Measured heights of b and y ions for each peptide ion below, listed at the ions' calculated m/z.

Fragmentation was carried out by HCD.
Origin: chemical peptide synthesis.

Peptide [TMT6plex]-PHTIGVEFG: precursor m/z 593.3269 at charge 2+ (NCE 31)
223.108 / 330 y2,
339.710 / 100 b4^2+,
352.150 / 40 y3,
368.221 / 820 b5^2+,
417.755 / 370 b6^2+,
464.282 / 100 b2,
482.277 / 1000 b7^2+,
555.811 / 80 b8^2+,
565.330 / 320 b3,
678.414 / 190 b4,
735.435 / 310 b5,
834.503 / 280 b6,
963.546 / 330 b7

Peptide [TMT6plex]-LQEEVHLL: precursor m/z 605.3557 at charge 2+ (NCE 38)
132.102 / 10 y1,
245.186 / 80 y2,
343.254 / 110 b1,
382.245 / 130 y3,
471.313 / 120 b2,
481.313 / 10 y4,
483.266 / 420 b6^2+,
539.808 / 30 b7^2+,
600.355 / 220 b3,
729.398 / 980 b4,
828.466 / 1000 b5,
965.525 / 40 b6

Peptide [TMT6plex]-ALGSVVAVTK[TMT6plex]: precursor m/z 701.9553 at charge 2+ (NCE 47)
301.207 / 1000 b1,
376.276 / 330 y1,
414.291 / 340 b2,
471.313 / 400 b3,
477.323 / 370 y2,
558.345 / 870 b4,
576.392 / 150 y3,
647.429 / 190 y4,
657.413 / 500 b5,
746.497 / 90 y5,
756.482 / 350 b6,
827.519 / 210 b7,
845.566 / 10 y6,
926.587 / 40 b8,
932.598 / 10 y7,
989.619 / 10 y8

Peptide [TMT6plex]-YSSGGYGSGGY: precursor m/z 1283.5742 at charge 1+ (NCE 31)
182.081 / 30 y1,
239.103 / 30 y2,
296.124 / 30 y3,
383.156 / 30 y4,
393.234 / 790 b1,
440.178 / 60 y5,
480.266 / 690 b2,
567.298 / 550 b3,
603.241 / 60 y6,
624.319 / 510 b4,
660.262 / 30 y7,
681.341 / 1000 b5,
717.284 / 40 y8,
804.316 / 30 y9,
844.404 / 870 b6,
891.348 / 80 y10,
901.425 / 690 b7,
988.457 / 570 b8,
1045.479 / 390 b9,
1102.500 / 400 b10

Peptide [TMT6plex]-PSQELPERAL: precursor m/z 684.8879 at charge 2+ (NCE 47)
132.102 / 90 y1,
203.139 / 70 y2,
327.223 / 10 b1,
359.240 / 360 y3,
414.255 / 250 b2,
488.283 / 30 y4,
542.314 / 440 b3,
583.822 / 30 b8^2+,
585.336 / 380 y5,
671.356 / 1000 b4,
698.420 / 250 y6,
784.440 / 240 b5,
827.462 / 50 y7,
881.493 / 20 b6,
955.521 / 40 y8,
1010.536 / 60 b7,
1042.553 / 50 y9

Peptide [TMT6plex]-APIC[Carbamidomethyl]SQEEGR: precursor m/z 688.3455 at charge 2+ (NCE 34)
175.119 / 120 y1,
232.140 / 350 y2,
301.207 / 1000 b1,
361.183 / 180 y3,
398.260 / 30 b2,
490.226 / 10 y4,
511.344 / 140 b3,
538.245 / 150 y9^2+,
618.284 / 20 y5,
671.375 / 110 b4,
705.316 / 70 y6,
758.407 / 60 b5,
865.347 / 110 y7,
886.465 / 70 b6,
978.431 / 30 y8,
1015.508 / 110 b7,
1075.484 / 780 y9,
1144.551 / 120 b8,
1201.572 / 60 b9

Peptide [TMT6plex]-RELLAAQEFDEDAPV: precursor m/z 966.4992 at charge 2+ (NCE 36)
215.139 / 1000 y2,
286.176 / 40 y3,
386.271 / 50 b1,
506.311 / 140 b7^2+,
515.314 / 50 b2,
570.832 / 350 b8^2+,
628.398 / 40 b3,
644.367 / 90 b9^2+,
701.880 / 550 b10^2+,
741.482 / 70 b4,
766.401 / 120 b11^2+,
812.519 / 80 b5,
823.915 / 850 b12^2+,
859.433 / 70 b13^2+,
883.556 / 90 b6,
1011.615 / 60 b7,
1140.657 / 90 b8,
1287.726 / 20 b9,
1402.753 / 110 b10,
1531.795 / 20 b11,
1646.822 / 180 b12,
1717.859 / 30 b13

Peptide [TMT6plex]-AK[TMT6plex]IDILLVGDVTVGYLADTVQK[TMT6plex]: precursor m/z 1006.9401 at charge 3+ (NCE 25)
376.276 / 220 y1,
443.792 / 150 b4^2+,
504.334 / 440 y2,
556.876 / 90 b6^2+,
583.835 / 60 y8^2+,
603.403 / 160 y3,
612.345 / 60 y9^2+,
613.418 / 300 b7^2+,
661.880 / 50 y10^2+,
662.952 / 530 b8^2+,
691.463 / 90 b9^2+,
704.450 / 220 y4,
712.403 / 110 y11^2+,
748.976 / 490 b10^2+,
798.510 / 860 b11^2+,
819.477 / 430 y5,
849.034 / 710 b12^2+,
890.514 / 670 y6,
898.568 / 670 b13^2+,
927.079 / 820 b14^2+,
954.038 / 40 y16^2+,
1003.599 / 470 y7,
1008.611 / 650 b15^2+,
1065.153 / 760 b16^2+,
1100.672 / 460 b17^2+,
1158.185 / 280 b18^2+,
1166.662 / 350 y8,
1208.709 / 200 b19^2+,
1223.683 / 1000 y9,
1258.243 / 160 b20^2+,
1322.272 / 110 b21^2+,
1322.752 / 380 y10,
1324.897 / 60 b8,
1423.799 / 260 y11